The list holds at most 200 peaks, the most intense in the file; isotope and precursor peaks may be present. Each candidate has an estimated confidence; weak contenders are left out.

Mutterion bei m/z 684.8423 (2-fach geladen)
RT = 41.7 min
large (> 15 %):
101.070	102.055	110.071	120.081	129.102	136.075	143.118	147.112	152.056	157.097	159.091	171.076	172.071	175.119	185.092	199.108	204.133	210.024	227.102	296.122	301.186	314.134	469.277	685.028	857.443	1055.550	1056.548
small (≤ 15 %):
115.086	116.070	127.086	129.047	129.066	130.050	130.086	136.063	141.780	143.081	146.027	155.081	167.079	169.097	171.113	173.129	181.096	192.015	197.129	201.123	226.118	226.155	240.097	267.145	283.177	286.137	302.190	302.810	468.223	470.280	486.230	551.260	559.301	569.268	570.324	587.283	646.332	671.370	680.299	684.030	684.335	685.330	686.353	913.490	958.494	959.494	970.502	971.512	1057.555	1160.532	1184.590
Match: SPEPTWTTPAPGK
Confidence: firm
PTMs: none
Theoretical neutral mass: 1367.6721 Da
Explained intensity: 68%
Backbone bonds with an ion: 10 of 12
Residues the ladder does not order: S1-P2, P9-A10
Assignments: 102.055 immonium E, 127.086 internal PG-28, 129.102 y1-18, 130.086 y1-17, 147.112 y1, 155.081 internal PG, 157.097 a2, 159.091 immonium W, 167.079 b2-18, 169.097 internal PA, 171.113 internal PT-28, 181.096 internal PT-18, 185.092 b2, 199.108 internal PT, 204.133 y2, 226.118 internal APG, 227.102 internal PE, 283.177 y3-18, 286.137 a3, 296.122 b3-18, 301.186 y3, 302.190 y3 isotope, 314.134 b3, 469.277 y5, 470.280 y5 isotope, 486.230 internal PTWT, 570.324 y6, 587.283 internal PTWTT, 671.370 y7, 680.299 b6-18, 684.335 internal PTWTTP, 857.443 y8, 958.494 y9, 959.494 y9 isotope, 1055.550 y10, 1056.548 y10 isotope, 1057.555 y10 2nd isotope, 1184.590 y11

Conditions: Biological source: Homo sapiens. Conditions of this sample: material: left anterior descending coronary artery, proximal segment. Proteins were subjected to digestion with trypsin. How were the spectra acquired? On Q Exactive HF, using HCD.